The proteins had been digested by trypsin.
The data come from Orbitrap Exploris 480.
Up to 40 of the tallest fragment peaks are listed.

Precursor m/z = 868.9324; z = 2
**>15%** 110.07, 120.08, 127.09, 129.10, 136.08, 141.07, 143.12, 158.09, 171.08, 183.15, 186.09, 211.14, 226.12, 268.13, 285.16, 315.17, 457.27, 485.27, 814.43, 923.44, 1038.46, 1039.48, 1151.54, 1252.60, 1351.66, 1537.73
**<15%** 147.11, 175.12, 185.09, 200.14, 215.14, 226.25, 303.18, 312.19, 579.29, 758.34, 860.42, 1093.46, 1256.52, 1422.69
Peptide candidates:
* KADAVTLDGGMVFEAGR (0.99)
Modified residues: none | Elemental formula: C74H121N21O25S | Theoretical neutral mass: 1735.8563 Da | Error: -3.5 ppm | Bonds covered: 10 of 16 | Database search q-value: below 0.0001 | Observed mass: 1735.850 Da | Residues whose order the peaks leave open: K1-A2, G9-V12, F13-E14, A15-G16
Assignments:
m/z 120.08: immonium F
m/z 158.09: y_1-NH3
m/z 175.12: y_1
m/z 200.14: b_2
m/z 215.14: int TL
m/z 303.18: y_3
m/z 315.17: b_3
m/z 457.27: a_5
m/z 485.27: b_5
m/z 579.29: y_5
m/z 814.43: b_8
m/z 860.42: prec-NH3 2+
m/z 923.44: y_9
m/z 1038.46: y_10
m/z 1151.54: y_11
m/z 1252.60: y_12
m/z 1351.66: y_13
m/z 1422.69: y_14
m/z 1537.73: y_15